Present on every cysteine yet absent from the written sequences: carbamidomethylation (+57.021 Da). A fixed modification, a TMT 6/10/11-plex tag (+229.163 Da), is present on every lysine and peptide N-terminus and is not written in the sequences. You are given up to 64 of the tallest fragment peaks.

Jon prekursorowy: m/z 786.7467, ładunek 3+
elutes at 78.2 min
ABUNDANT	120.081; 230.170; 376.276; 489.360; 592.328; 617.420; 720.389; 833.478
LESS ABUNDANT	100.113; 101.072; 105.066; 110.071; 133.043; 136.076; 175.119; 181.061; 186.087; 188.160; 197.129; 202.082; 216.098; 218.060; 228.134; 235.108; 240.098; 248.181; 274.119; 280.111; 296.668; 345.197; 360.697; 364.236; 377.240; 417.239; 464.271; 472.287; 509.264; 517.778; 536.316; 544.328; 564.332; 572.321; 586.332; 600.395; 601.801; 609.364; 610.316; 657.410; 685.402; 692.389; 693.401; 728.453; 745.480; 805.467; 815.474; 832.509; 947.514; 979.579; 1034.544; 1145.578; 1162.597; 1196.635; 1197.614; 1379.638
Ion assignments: 376.276 -> y1; 489.360 -> y2; 617.420 -> y3; 745.480 -> y4; 832.509 -> y5; 979.579 -> y6; 1196.635 -> y8; 377.240 -> b1; 464.271 -> b2; 592.328 -> b3; 720.389 -> b4; 833.478 -> b5; 947.514 -> b6; 1034.544 -> b7; 1162.597 -> b8; 1379.638 -> b10; 600.395 -> y3-NH3; 728.453 -> y4-NH3; 815.474 -> b5-H2O; 1145.578 -> b8-NH3; 564.332 -> a3; 692.389 -> a4; 186.087 -> int. QG; 202.082 -> int. NS; 216.098 -> int. SQ; 218.060 -> int. GC; 228.134 -> int. LN; 235.108 -> int. FS; 101.072 -> imm Q; 120.081 -> imm F; 133.043 -> imm C(cam); 230.170 -> cleaved tag
Interpretation: FSQQLNSQGCFSQQIK (very strong, 99%)
Molecular formula: C97[13C]8H166N26[15N]2O31S
Backbone bonds with an ion: 14 of 15
Protein match: Alpha-2-macroglobulin (A2M, A0ABI7YCN6)
Organism: Felis catus
Observed mass: 2357.218 Da

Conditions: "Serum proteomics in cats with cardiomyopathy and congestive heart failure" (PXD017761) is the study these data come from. Source organism: Felis catus. Sample conditions: material: serum. The digest was prepared with trypsin. The instrument was Q Exactive.